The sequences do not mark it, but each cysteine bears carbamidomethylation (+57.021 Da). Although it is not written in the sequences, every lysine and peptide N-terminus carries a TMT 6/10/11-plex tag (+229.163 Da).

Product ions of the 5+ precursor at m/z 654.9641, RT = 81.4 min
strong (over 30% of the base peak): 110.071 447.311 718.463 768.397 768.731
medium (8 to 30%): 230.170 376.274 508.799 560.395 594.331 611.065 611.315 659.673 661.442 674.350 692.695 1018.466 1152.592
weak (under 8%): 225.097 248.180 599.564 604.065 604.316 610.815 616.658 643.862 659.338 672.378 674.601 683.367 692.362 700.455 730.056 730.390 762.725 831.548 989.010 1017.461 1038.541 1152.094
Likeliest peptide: RTLTISDNGVGMTRDEVIDHLGTIAK (0.99)
Calculated mass: 3269.7808 Da; Precursor error: +1.0 ppm; Bond coverage: 14 of 25; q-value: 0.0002; Neutral mass: 3269.784 Da
Fragment matches: imm H 110.07 | whole tag 230.17 | y1+ 376.27 | y2+ 447.31 | b7++ 508.80 | y3+ 560.40 | b9++ 594.33 | b10++ 643.86 | b16+++ 659.34 | y4+ 661.44 | b11++ 672.38 | b17+++ 692.36 | b17+++ iso1 692.70 | y5-H2O+ 700.46 | y5+ 718.46 | b18+++ 730.06 | b18+++ iso1 730.39 | b19+++ 768.40 | y6+ 831.55 | b19++ 1152.09 | b19++ iso1 1152.59

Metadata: The protease used was trypsin.